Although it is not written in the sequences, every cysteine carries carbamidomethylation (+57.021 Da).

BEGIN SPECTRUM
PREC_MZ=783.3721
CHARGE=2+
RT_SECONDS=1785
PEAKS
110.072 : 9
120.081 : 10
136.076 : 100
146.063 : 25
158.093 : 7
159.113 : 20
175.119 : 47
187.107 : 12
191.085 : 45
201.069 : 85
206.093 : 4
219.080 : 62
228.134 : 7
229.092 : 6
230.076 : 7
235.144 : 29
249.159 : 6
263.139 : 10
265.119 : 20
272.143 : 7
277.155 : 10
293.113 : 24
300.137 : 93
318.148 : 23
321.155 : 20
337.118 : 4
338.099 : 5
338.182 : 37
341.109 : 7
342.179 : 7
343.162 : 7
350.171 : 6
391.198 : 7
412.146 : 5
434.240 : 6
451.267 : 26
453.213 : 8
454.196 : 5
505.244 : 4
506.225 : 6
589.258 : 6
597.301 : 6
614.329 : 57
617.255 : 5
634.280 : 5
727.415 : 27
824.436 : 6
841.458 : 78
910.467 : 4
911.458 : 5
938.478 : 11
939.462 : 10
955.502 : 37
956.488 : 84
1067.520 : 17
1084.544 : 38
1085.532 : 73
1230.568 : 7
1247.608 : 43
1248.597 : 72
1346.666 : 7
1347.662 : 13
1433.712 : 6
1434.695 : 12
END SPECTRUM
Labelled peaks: 136.076 = Imm-Y, 158.093 = y1-NH3, 159.113 = int. SV-CO, 175.119 = y1, 187.107 = int. SV, 191.085 = a2, 201.069 = b2-H2O, 219.080 = b2, 228.134 = int. NI, 230.076 = int. N(+0.98)N, 235.144 = int. VY-CO, 249.159 = int. IY-CO, 263.139 = int. VY, 265.119 = int. YE-CO, 277.155 = int. IY, 293.113 = int. YE, 300.137 = b3-H2O, 318.148 = b3, 321.155 = y2-NH3, 338.182 = y2, 343.162 = int. N(+0.98)NI, 350.171 = int. SVY, 391.198 = int. NIY, 434.240 = y3-NH3, 451.267 = y3, 506.225 = int. N(+0.98)NIY, 597.301 = y4-NH3, 614.329 = y4, 727.415 = y5, 824.436 = y6-NH3, 841.458 = y6, 939.462 = y7-NH3, 956.488 = y7, 1067.520 = y8-H2O, 1085.532 = y8, 1248.597 = y9, 1347.662 = y10, 1434.695 = y11
Candidate sequences:
1) MSVYEN(+0.98)NIYIYR - probable, 90%
Modifications: deamidation on N6
Formula: C71H104N16O22S
Precursor mass error: +4.1 ppm
Explained intensity: 81%
Protein match: Serine/threonine protein kinase VPS15, putative (PF3D7_0823000, Q8IB64)
Residues the ladder does not order: none

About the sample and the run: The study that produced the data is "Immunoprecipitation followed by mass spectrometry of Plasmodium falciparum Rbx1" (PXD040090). Species sampled: Plasmodium falciparum 3D7. Sample details: treatment: Myc-Trap immunoprecipitation; extract: anti-Myc immunoprecipitate eluate. The proteins underwent trypsin digestion. For these measurements the instrument was Q Exactive HF and fragmentation was done by HCD.